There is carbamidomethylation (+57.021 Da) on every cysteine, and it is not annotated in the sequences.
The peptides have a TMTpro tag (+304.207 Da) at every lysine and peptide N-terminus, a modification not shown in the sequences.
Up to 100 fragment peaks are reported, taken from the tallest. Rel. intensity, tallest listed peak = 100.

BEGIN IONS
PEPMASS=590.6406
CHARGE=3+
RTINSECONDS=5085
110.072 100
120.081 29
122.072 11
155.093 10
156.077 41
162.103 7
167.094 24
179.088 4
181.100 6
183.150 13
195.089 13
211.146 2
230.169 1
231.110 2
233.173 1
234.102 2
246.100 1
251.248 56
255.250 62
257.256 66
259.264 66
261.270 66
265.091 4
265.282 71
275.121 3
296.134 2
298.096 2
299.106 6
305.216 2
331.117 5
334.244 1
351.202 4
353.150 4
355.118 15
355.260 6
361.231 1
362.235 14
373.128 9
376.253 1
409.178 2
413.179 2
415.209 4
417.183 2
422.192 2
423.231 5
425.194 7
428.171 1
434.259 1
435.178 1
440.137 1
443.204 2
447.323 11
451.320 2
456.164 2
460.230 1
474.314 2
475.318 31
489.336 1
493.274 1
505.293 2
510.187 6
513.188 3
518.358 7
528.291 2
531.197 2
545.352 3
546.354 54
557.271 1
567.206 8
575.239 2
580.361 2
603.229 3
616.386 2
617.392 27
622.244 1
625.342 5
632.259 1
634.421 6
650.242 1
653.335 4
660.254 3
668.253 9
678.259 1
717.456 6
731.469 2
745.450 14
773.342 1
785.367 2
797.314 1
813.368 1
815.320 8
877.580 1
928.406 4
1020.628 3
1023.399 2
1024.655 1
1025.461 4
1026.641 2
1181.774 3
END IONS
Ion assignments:
mz,ion
110.072,Imm-H
120.081,Imm-F
156.077,y(1)
195.089,y(2)-H2O
296.134,int(TGH)
305.216,cleaved tag
334.244,a(1)
355.118,y(3)-H2O
362.235,b(1)
373.128,y(3)
443.204,int(FTGH)
447.323,a(2)
456.164,int(TGHC)
475.318,b(2)
510.187,y(4)
518.358,a(3)
546.354,b(3)
567.206,y(5)
617.392,b(4)
650.242,y(6)-H2O
653.335,int(PLFTGH)
668.253,y(6)
717.456,a(5)
745.450,b(5)
797.314,y(7)-H2O
815.320,y(7)
928.406,y(8)
1025.461,y(9)
Top hit: GIAAQPLFTGHCGH
Certainty: 99%
Formula: C72[13C]7H121N21[15N]2O21S | Calculated monoisotopic mass: 1768.9004 Da | Error: -0.2 ppm | Bonds covered: 12 of 13 | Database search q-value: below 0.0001 | Neutral mass: 1768.900 Da

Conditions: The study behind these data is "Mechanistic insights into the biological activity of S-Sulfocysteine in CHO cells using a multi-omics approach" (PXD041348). organism=Cricetulus griseus. Sample conditions: run type: fraction series; strain: CHO-K1 GS; material: cells; extract: tryptic peptides, high pH reversed-phase fraction; fraction: fraction 3. The digesting enzyme was trypsin. Spectra were acquired on timsTOF Pro.